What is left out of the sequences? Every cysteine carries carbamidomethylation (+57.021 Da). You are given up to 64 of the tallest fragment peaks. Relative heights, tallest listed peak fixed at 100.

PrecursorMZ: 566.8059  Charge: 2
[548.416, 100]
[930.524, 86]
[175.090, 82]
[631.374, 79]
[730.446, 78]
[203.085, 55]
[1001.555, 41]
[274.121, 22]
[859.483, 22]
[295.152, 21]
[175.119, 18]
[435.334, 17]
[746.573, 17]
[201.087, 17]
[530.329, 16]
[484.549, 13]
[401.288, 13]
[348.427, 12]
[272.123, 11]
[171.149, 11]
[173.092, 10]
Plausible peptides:
  MAAEVTEIIR, probability 50%
  MAAEVTEILR, probability 50%
The I/L forms fit the peaks equally well.
Neutral mass: 1131.597 Da
Fragment ions for the first candidate:
- 173.092: internal-AE-CO
- 175.090: a2
- 175.119: y1
- 201.087: internal-AE
- 203.085: b2
- 272.123: internal-AAE
- 274.121: b3
- 401.288: y3
- 530.329: y4
- 631.374: y5
- 730.446: y6
- 859.483: y7
- 930.524: y8
- 1001.555: y9

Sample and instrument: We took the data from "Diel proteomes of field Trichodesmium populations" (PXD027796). Sample conditions: organism: Trichodesmium; material: colonies of mixed morphology; setting: open ocean surface, subtropical Atlantic; extract: SDS protein extract, tryptic digest. Protein digestion was performed with trypsin. What were the spectra measured on? Q Exactive HF.